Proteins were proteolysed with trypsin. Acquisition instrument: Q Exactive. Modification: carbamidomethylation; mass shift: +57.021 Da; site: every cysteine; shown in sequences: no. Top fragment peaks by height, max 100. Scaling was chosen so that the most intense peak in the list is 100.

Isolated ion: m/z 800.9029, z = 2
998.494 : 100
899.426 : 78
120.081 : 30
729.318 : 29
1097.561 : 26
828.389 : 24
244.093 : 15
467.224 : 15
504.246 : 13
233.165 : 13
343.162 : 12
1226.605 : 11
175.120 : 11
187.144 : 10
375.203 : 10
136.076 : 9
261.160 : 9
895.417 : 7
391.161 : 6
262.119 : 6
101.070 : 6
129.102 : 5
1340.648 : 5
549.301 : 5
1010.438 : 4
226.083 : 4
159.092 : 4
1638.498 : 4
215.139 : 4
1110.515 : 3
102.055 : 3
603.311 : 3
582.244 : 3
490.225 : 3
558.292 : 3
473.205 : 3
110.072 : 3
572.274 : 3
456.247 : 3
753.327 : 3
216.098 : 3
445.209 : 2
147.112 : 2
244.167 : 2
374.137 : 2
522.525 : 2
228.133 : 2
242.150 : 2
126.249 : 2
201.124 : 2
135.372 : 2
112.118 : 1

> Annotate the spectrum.
- y1, 175.120
- y3, 467.224
- y5, 729.318
- y6, 828.389
- y7, 899.426
- y8, 998.494
- y9, 1097.561
- y10, 1226.605
- y11, 1340.648
- b2, 261.160
- b3, 375.203
- b4, 504.246
- b5, 603.311
- a2, 233.165
- NE-CO internal, 216.098
- NE-H2O internal, 226.083
- NE internal, 244.093
- FN internal, 262.119
- NEV internal, 343.162
- FNE internal, 391.161
- Imm-E, 102.055
- Imm-F, 120.081
- Imm-Y, 136.076

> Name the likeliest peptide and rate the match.
LFNEVVAVFDYER (99%)

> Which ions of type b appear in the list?
b2, b3, b4 and b5.